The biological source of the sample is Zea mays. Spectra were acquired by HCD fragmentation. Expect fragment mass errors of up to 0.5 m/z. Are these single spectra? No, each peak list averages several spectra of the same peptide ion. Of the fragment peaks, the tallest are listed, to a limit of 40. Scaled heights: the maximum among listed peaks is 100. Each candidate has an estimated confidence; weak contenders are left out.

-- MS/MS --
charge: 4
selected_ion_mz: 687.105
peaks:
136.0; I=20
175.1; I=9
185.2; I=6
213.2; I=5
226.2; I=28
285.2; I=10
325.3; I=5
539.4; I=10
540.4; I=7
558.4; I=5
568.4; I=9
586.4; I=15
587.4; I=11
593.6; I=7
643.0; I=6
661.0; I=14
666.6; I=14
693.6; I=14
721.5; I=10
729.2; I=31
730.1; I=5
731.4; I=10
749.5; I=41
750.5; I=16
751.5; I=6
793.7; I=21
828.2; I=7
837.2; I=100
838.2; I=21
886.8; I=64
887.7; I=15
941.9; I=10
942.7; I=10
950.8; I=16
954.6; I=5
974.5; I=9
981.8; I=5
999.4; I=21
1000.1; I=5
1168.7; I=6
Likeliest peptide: HFTSLYPQVSEATVTIVERPWER
ID confidence: 99%
Modifications: none
Calculated monoisotopic mass: 2744.3922 Da
Intensity explained: 72%
Cleavages seen: 13 of 22
Peaks accounted for:
* 175.1 = y1
* 285.2 = b2
* 568.4 = b5-H2O
* 586.4 = b5
* 587.4 = y4
* 593.6 = y9^2+
* 643.0 = y10^2+
* 666.6 = y17^3+
* 693.6 = y11^2+
* 721.5 = a6
* 729.2 = y12^2+
* 731.4 = b13^2+ or b6-H2O
* 749.5 = b6
* 750.5 = b6 iso1
* 793.7 = y13^2+
* 828.2 = y14-H2O^2+
* 837.2 = y14^2+
* 886.8 = y15^2+
* 950.8 = y16^2+
* 954.6 = y7-NH3
* 974.5 = b8
* 999.4 = y17^2+
* 1168.7 = y9-NH3